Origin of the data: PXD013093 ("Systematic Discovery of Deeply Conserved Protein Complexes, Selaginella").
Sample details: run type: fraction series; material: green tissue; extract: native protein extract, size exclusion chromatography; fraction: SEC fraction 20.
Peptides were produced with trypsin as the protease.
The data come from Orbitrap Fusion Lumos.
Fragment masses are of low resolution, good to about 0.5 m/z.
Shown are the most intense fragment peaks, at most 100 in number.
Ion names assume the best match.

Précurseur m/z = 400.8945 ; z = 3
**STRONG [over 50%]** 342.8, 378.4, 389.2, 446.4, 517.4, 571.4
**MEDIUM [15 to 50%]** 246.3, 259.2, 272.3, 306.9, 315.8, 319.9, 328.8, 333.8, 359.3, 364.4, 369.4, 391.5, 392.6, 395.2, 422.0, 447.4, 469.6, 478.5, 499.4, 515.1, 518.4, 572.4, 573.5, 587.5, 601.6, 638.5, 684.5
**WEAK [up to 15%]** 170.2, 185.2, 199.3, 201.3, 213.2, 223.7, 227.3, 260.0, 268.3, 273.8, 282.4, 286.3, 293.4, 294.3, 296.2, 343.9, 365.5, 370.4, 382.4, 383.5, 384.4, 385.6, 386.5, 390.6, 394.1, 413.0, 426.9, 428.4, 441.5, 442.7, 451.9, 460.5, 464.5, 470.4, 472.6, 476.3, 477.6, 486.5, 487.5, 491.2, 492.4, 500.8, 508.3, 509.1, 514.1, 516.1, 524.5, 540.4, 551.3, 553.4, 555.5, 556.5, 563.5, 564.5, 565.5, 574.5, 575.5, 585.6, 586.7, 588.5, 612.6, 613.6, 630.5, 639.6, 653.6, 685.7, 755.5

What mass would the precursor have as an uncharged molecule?
The expression (m/z − 1.00728) × 3 evaluates to 1199.662 Da.

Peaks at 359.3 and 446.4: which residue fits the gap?
The spacing comes out at 87.1. That corresponds to serine (S), residue mass 87.0.

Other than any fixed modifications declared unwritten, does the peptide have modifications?
Modifications to report: none.

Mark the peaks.
- 246.3: y2 +AR
- 359.3: y3 +L
- 446.4: y4 +S
- 517.4: y5 +A
- 259.2: y5²⁺
- 630.5: y6 +L
- 315.8: y6²⁺
- 571.4: b5
- 684.5: b6 +L
- 342.8: b6²⁺
- 755.5: b7 +A
- 378.4: b7²⁺
- 422.0: b8²⁺ +S
- 478.5: b9²⁺ +L
- 514.1: b10²⁺ +A
- 553.4: b5-H2O
- 369.4: b7-H2O²⁺
- 395.2: parent-H2O³⁺
- 447.4: y4 iso1
- 518.4: y5 iso1
- 572.4: b5 iso1
- 685.7: b6 iso1

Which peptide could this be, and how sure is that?
  ERDGILASLAR | very strong